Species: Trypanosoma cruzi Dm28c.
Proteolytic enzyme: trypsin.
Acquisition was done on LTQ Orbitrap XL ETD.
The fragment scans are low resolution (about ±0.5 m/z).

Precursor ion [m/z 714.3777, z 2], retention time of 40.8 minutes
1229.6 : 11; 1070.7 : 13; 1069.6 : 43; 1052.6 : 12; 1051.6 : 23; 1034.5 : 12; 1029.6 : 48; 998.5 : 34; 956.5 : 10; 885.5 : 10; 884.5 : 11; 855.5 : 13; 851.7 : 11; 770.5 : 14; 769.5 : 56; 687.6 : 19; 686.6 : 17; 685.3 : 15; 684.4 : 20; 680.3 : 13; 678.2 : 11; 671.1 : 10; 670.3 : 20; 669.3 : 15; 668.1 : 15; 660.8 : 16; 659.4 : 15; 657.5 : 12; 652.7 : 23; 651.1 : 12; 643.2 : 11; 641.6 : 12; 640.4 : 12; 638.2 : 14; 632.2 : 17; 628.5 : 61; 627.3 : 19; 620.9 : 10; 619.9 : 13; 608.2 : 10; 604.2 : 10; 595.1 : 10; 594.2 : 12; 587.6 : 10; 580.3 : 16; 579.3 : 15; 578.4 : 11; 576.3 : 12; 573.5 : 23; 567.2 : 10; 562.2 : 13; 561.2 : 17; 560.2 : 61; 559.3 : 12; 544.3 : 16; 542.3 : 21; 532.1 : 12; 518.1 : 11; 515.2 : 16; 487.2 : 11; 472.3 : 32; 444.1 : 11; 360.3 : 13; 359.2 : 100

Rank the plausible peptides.
TASGINDPVTIPSR
Assignment confidence: very high, 99%
Runners-up: nothing close

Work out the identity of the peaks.
359.2: y3
360.3: y3 M+1
472.3: y4
544.3: b6
573.5: y5
628.5: y12++
659.4: b7
769.5: y7
770.5: y7 M+1
855.5: b9
884.5: y8
956.5: b10
998.5: y9
1051.6: b11-H2O
1052.6: b11-H2O M+1
1069.6: b11
1070.7: b11 M+1

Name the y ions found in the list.
y3, y4, y5, y7, y8, y9 and y12.